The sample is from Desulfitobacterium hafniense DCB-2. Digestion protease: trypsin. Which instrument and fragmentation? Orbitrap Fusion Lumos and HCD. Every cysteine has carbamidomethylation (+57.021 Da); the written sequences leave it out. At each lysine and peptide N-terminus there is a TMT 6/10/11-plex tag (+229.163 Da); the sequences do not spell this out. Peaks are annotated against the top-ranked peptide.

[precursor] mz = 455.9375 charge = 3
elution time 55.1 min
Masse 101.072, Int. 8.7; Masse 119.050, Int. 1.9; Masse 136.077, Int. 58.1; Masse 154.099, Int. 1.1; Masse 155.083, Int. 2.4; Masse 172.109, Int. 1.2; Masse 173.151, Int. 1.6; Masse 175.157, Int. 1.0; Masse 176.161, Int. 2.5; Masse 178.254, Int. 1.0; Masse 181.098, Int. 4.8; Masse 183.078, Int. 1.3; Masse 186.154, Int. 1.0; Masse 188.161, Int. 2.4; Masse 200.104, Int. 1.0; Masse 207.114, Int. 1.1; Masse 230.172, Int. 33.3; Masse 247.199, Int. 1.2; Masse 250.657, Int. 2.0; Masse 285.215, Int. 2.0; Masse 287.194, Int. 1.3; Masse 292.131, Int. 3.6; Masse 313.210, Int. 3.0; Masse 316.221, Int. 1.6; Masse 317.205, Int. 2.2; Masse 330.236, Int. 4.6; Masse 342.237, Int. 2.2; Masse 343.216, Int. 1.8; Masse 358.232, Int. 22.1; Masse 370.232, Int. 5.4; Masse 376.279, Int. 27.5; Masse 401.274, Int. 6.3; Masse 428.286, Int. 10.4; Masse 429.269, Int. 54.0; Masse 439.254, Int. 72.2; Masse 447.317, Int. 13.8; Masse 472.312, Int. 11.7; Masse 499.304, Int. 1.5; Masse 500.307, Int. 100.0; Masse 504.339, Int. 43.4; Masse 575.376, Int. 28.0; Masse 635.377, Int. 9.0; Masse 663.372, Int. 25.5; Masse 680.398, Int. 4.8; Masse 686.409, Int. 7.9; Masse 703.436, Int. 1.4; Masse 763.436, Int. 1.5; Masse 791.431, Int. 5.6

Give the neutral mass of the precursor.
Taking the proton mass 1.00728 off the m/z and then multiplying by 3 gives 1364.791 Da.

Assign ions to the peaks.
* 376.279 = y1
* 447.317 = y2
* 504.339 = y3
* 575.376 = y4
* 703.436 = y5
* 358.232 = b1
* 429.269 = b2
* 500.307 = b3
* 663.372 = b4
* 791.431 = b5
* 686.409 = y5-NH3
* 330.236 = a1
* 401.274 = a2
* 472.312 = a3
* 635.377 = a4
* 763.436 = a5
* 172.109 = internal QA-CO
* 200.104 = internal QA
* 292.131 = internal YQ
* 101.072 = immonium Q
* 136.077 = immonium Y
* 230.172 = whole tag

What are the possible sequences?
1. QAAYQAGAK | 99%

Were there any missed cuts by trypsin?
No.

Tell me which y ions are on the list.
y1, y2, y3, y4 and y5.